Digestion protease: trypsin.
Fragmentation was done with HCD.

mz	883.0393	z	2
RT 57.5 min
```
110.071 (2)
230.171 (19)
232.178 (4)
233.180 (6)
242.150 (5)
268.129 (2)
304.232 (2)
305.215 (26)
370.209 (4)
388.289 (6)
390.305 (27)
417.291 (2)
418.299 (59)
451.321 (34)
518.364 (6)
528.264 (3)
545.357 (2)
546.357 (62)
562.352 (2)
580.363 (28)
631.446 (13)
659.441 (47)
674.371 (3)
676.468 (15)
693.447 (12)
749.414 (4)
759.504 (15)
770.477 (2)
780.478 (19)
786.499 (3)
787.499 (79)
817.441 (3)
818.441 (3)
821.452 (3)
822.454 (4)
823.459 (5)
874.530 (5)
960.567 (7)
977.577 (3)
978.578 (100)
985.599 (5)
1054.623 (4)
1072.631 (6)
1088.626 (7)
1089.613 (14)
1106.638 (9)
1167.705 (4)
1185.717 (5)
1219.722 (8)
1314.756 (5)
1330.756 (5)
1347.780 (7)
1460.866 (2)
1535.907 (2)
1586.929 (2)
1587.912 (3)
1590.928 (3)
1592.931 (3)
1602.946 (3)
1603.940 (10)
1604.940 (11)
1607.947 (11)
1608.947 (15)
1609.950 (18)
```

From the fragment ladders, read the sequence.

The neutral mass of the precursor (m/z 883.0393, 2+) is 1764.064 Da.

In the y series, reading runs from the C-terminus and begins at water plus a proton (19.018):
y1 451.321: +432.303 = K(+304.21)
y2 580.363: +129.042 = E
y3 693.447: +113.084 = L/I
y4 780.478: +87.031 = S
y6 978.578: +198.100 = a gap that could be P + T
y7 1106.638: +128.060 = Q
y8 1219.722: +113.084 = L/I
y9 1347.780: +128.058 = Q
Taking the last y ion from MH+ leaves 417.29 = L/I with the terminal +304.21

Stepping through the b ions from the N-terminus, beginning from a proton (1.007):
b1 418.299: +417.292 = L/I with the terminal +304.21
b2 546.357: +128.058 = Q
b3 659.441: +113.084 = L/I
b4 787.499: +128.058 = Q
b6 985.599: +198.100 = a gap that could be P + T
b7 1072.631: +87.032 = S
b8 1185.717: +113.086 = L/I
b9 1314.756: +129.039 = E
(MH+ - H2O) less the final b ion: 432.30 = K(+304.21)

From these steps alone: [TMTpro]-LQLQ[gap 198.100]SLEK[TMTpro]. I and L are not distinguished.

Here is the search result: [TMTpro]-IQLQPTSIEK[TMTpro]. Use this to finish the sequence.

198.100: PT, 198.100 by calculation
The peptide's calculated mass is 1764.064 Da.

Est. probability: 0.99
Annotated peaks: 242.150 internal QL | 305.215 whole tag | 370.209 internal QLQ | 390.305 a1 | 418.299 b1 | 451.321 y1 | 518.364 a2 | 528.264 internal PTSIE | 546.357 b2 | 562.352 y2-H2O | 580.363 y2 | 631.446 a3 | 659.441 b3 | 693.447 y3 | 759.504 a4 | 770.477 b4-NH3 | 780.478 y4 | 787.499 b4 | 874.530 parent-NH3^2+ | 960.567 y6-H2O | 978.578 y6 | 985.599 b6 | 1054.623 b7-H2O | 1072.631 b7 | 1088.626 y7-H2O | 1089.613 y7-NH3 | 1106.638 y7 | 1167.705 b8-H2O | 1185.717 b8 | 1219.722 y8 | 1314.756 b9 | 1330.756 y9-NH3 | 1347.780 y9